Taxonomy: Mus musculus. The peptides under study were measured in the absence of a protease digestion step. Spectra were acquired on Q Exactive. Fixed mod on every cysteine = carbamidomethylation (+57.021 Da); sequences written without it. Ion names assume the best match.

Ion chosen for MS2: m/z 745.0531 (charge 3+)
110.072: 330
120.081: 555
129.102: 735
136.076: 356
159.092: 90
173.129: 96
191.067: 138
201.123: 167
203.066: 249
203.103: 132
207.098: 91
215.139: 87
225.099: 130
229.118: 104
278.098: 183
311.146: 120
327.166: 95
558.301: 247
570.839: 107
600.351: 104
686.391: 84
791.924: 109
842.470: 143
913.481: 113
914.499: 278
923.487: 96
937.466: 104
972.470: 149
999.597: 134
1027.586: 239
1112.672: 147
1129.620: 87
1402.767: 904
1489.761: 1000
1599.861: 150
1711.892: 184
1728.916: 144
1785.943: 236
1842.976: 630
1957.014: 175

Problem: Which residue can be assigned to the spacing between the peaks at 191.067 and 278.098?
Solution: Delta = 87.031; match: serine (S) (residue mass 87.032).

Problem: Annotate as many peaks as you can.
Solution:
y2 +DG 191.07
y3 +S 278.10
b5 558.30
b6 +K 686.39
b8 +LD 914.50
b9 +I 1027.59
b10^2+ +I 570.84
b12 +FD 1402.77
b15 +PTQ 1728.92
b16 +G 1785.94
b17 +G 1842.98
b14-H2O^2+ 791.92
b15-NH3 1711.89
b17-NH3^2+ 913.48
a9 999.60
int. SI-CO 173.13
int. SI 201.12
int. SD 203.07
int. LD 229.12
int. PTQ 327.17
immonium F 120.08

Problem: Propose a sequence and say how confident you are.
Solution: RSNSIKLDIIFDPTQGGLSDG - 99%

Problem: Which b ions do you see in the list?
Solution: b5, b6, b8, b9, b10, b12, b15, b16 and b17.

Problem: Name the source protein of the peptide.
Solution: Cell adhesion molecule CEACAM1 (Ceacam1, P31809), residues 404 to 424.